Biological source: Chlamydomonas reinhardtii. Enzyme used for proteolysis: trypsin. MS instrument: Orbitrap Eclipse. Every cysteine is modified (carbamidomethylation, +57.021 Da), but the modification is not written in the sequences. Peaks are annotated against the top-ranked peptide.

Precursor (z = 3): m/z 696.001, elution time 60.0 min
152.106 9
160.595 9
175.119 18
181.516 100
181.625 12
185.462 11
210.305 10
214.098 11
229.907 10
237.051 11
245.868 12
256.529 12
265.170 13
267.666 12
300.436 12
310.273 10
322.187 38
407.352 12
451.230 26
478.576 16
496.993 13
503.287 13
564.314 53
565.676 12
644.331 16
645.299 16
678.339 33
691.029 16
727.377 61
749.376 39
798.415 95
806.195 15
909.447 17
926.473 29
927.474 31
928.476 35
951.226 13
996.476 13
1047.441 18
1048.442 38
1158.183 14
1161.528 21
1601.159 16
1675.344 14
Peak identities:
- y1, 175.119
- y2, 322.187
- y3, 451.230
- y4, 564.314
- y5, 727.377
- y6, 798.415
- y7-NH3, 909.447
- y7, 926.473
- y7 M+1, 927.474
- y7 M+2, 928.476
- b10, 1047.441
Best hit: LKDSQDGGMDLQAYIEFR (very likely)
Formula: C90H140N24O31S; Calculated mass: 2084.9837 Da; Backbone bonds with an ion: 8 of 17; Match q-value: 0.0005; Precursor neutral mass: 2084.981 Da